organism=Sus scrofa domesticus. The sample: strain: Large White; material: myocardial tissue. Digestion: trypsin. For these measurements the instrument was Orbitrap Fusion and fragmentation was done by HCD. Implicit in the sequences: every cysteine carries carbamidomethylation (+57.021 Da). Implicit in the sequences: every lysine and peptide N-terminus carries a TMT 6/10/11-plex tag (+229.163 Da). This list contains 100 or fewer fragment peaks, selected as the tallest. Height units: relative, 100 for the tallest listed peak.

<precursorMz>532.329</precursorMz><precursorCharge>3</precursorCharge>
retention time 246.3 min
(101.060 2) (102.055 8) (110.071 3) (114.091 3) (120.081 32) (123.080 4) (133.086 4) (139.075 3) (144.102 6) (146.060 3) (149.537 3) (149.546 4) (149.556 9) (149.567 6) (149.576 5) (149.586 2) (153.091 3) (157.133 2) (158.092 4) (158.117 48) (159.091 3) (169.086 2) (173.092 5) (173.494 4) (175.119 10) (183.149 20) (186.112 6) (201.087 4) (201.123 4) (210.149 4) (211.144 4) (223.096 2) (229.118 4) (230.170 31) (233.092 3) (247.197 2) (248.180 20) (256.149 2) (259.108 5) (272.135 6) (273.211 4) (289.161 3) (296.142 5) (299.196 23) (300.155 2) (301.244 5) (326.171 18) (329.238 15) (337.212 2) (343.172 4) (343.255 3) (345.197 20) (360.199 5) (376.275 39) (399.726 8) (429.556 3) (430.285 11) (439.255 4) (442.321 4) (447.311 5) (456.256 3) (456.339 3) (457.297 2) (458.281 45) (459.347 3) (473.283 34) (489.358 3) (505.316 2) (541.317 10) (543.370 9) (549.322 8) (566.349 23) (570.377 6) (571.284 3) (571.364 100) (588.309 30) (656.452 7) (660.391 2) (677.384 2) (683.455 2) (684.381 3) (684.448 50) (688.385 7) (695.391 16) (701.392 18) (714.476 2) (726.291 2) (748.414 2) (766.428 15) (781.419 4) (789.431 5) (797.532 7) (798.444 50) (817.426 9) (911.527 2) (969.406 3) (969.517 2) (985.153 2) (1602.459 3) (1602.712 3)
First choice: DILILPLDLANR
Match confidence: 99%
Also possible: n/a
PTMs: only the fixed ones | Bond coverage: 11 of 11 | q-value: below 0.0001 | Protein's organism: Sus scrofa | Precursor neutral mass: 1593.965 Da
Ion assignments: y1-NH3+ = 158.092 | y1+ = 175.119 | int(LP-CO) = 183.149 | int(LD-CO) = 201.123 | int(LP) = 211.144 | int(LD) = 229.118 | tag ion = 230.170 | y2-NH3+ = 272.135 | y2+ = 289.161 | int(DLA) = 300.155 | int(PLD) = 326.171 | y3-NH3+ = 343.172 | b1+ = 345.197 | y3+ = 360.199 | y7++ = 399.726 | a2+ = 430.285 | int(LPLD) = 439.255 | y4-NH3+ = 456.256 | b2+ = 458.281 | y4+ = 473.283 | a3+ = 543.370 | y5-NH3+ = 571.284 | b3+ = 571.364 | y5+ = 588.309 | a4+ = 656.452 | b4+ = 684.448 | y6+ = 701.392 | y7-NH3+ = 781.419 | b5+ = 797.532 | y7+ = 798.444 | y8+ = 911.527